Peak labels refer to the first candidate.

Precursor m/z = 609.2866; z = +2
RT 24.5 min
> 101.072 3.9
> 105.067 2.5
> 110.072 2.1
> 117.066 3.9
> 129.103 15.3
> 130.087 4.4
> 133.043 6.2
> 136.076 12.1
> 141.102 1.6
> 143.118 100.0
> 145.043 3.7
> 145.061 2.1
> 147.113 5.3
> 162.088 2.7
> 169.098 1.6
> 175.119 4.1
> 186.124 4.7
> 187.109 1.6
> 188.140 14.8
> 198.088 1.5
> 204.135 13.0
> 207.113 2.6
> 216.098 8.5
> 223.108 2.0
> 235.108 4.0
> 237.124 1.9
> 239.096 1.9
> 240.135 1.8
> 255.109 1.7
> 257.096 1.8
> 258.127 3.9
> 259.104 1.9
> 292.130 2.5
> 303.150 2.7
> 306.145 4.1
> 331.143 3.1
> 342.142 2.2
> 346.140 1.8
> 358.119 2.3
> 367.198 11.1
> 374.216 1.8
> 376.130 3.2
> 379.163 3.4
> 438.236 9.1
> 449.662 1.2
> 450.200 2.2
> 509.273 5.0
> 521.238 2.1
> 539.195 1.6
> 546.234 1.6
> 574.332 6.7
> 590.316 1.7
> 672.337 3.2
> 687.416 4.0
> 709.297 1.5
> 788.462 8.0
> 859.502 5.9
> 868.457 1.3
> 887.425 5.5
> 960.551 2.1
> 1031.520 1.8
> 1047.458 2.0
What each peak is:
101.07 → imm. Q
129.10 → y1-H2O
130.09 → y1-NH3
133.04 → imm. C(cam)
136.08 → imm. Y
143.12 → a1
147.11 → y1
186.12 → y2-H2O
187.11 → y2-NH3
198.09 → SQ-H2O internal
204.14 → y2
207.11 → YA-CO internal
216.10 → SQ internal
235.11 → YA internal
292.13 → QY internal
303.15 → a2
306.15 → YAA internal
331.14 → b2
358.12 → C(+57.02)SQ-H2O internal
367.20 → y3
376.13 → C(+57.02)SQ internal
379.16 → SQY internal
438.24 → y4
450.20 → SQYA internal
509.27 → y5
539.20 → C(+57.02)SQY internal
546.23 → b4
672.34 → y6
709.30 → b5
887.43 → y8
1047.46 → y9
Candidate sequences:
1. (+57.02)-LC(+57.02)SQYAAYGK (confidence 80%)
2. (+57.02)-IC(+57.02)SQYAAYGK (confidence 10%)
Mass alone cannot separate the I and L versions.
Neutral mass: 1216.559 Da

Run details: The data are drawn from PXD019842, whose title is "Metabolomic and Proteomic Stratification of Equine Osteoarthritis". The sample was taken from Equus caballus. Recorded for this sample: material: synovial fluid; extract: native (no depletion). Cleaved with trypsin. These spectra were measured on Q Exactive.